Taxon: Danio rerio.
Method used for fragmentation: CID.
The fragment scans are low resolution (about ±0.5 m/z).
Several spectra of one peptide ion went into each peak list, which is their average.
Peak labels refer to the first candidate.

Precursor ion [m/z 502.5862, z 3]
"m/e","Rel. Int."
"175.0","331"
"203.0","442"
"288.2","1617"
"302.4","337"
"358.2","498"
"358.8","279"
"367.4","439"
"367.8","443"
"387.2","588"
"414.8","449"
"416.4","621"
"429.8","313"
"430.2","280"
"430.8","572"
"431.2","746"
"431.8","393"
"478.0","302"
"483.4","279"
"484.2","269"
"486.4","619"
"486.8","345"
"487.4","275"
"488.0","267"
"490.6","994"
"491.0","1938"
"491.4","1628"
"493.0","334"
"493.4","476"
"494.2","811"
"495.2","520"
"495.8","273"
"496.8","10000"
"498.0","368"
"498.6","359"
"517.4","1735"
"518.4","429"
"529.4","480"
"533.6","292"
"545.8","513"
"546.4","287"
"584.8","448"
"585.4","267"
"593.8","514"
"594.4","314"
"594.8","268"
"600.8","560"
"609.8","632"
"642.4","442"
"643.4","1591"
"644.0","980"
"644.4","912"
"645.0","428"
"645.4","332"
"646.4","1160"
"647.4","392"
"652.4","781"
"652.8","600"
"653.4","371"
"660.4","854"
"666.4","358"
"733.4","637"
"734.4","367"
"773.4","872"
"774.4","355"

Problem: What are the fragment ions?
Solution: y2 288.2; y4 517.4; y5 646.4; y6 733.4; y11^2+ 652.4; b2 203.0; b4 431.2; b6 660.4; b7 773.4; y11-H2O^2+ 643.4; precursor-H2O^3+ 496.8; y4 iso1 518.4; y5 iso1 647.4; y6 iso1 734.4; b7 iso1 774.4

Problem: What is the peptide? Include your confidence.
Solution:
  SDVETQLSETQLR: 99%